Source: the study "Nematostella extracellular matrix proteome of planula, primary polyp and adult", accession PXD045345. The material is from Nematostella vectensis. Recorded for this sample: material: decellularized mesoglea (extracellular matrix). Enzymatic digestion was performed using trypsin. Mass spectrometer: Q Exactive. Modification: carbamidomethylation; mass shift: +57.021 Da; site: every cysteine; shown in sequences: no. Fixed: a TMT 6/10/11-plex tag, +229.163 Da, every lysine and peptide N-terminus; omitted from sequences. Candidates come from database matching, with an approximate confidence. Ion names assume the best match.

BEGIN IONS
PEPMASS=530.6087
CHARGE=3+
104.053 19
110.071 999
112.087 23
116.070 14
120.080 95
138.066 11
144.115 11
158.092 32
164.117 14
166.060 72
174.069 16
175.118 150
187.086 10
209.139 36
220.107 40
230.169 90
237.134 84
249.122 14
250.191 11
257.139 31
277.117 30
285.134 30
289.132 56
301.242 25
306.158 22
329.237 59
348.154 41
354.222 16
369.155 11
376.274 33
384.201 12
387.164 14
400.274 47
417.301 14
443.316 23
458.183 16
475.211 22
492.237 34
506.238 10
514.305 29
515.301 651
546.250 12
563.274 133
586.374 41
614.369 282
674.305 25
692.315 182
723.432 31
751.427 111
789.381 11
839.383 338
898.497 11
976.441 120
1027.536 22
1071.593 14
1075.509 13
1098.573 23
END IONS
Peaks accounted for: 104.05 (M immonium), 110.07 (H immonium), 112.09 (R-NH3 immonium), 120.08 (F immonium), 158.09 (y1-NH3), 175.12 (y1), 209.14 (internal VH-CO), 230.17 (cleaved tag), 237.13 (internal VH), 249.12 (internal FE-CO), 257.14 (internal HF-CO), 277.12 (internal FE), 285.13 (internal HF), 289.13 (y2-NH3), 301.24 (a1), 306.16 (y2), 329.24 (b1), 348.15 (internal FEA), 369.16 (internal EAW-H2O), 384.20 (internal VHF), 387.16 (internal EAW), 400.27 (b2), 475.21 (y3-NH3), 492.24 (y3), 515.30 (b3), 546.25 (y4-NH3), 563.27 (y4), 586.37 (a4), 614.37 (b4), 674.31 (y5-H2O), 692.32 (y5), 723.43 (a5), 751.43 (b5), 839.38 (y6), 898.50 (b6), 976.44 (y7), 1027.54 (b7), 1075.51 (y8), 1098.57 (b8)
Plausible peptides:
1. VADVHFEAWMR - 0.99
Modifications: only the fixed ones; Molecular formula: C70[13C]4H109N18[15N]O18S; Calculated mass: 1588.8023 Da; Backbone bonds with an ion: 10 of 10; Protein match: Class II aldolase/adducin N-terminal domain-containing protein (NEMVEDRAFT_v1g204900, A7S0I0); Location: 453-463; Organism: Nematostella vectensis; Neutral mass: 1588.804 Da